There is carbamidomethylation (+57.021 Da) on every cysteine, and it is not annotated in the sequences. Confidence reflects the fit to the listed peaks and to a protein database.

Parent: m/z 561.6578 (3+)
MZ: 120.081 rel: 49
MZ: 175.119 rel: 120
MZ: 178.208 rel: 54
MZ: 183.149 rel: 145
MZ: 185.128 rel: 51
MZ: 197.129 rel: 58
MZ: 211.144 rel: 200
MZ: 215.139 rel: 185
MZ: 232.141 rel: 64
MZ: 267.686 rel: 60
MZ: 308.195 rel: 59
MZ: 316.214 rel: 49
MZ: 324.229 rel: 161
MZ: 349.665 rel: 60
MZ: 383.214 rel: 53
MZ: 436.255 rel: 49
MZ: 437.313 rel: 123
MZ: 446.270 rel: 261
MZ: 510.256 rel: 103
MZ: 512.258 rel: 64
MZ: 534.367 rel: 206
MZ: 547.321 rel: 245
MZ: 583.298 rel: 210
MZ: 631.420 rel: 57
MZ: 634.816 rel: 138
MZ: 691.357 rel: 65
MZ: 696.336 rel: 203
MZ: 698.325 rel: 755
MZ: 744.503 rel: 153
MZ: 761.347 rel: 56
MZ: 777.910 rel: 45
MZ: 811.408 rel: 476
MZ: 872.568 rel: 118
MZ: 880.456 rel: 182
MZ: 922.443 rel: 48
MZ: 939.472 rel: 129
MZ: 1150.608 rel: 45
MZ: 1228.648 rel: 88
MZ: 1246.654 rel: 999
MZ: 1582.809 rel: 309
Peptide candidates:
- IPILPPLQLN[Deamidated]AEAHR (0.90)
- PIILPPLQLN[Deamidated]AEAHR (0.05)
Two adjacent residues could be the other way round.
Calculated mass: 1681.9515 Da | Explained intensity: 65% | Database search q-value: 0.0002 | Observed mass: 1681.952 Da | Residues the ladder does not order: I1-P2, A13-H14
Matched peaks (top candidate): 1246.654 (y11); 698.325 (y6); 811.408 (y7); 583.298 (y5); 534.367 (b5); 211.144 (b2); 324.229 (b3); 744.503 (b7); 183.149 (a2); 939.472 (y8); 437.313 (b4); 175.119 (y1); 872.568 (b8); 1228.648 (y11-H2O); 512.258 (y4); 349.665 (y6++); 631.420 (b6); 383.214 (y3); 436.255 (internal PPLQ); 922.443 (y8-NH3)

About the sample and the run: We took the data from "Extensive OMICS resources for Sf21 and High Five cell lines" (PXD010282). Species in the dataset: Spodoptera frugiperda and Trichoplusia ni. Recorded for this sample: strain: High Five; material: cells; extract: tryptic peptides, high pH reversed-phase prefractionated; method: MaxQuant Andromeda peak list, HCD FTMS. Protease used: trypsin. Fragment peaks have been charge-reduced to 1+ wherever their charge could be determined.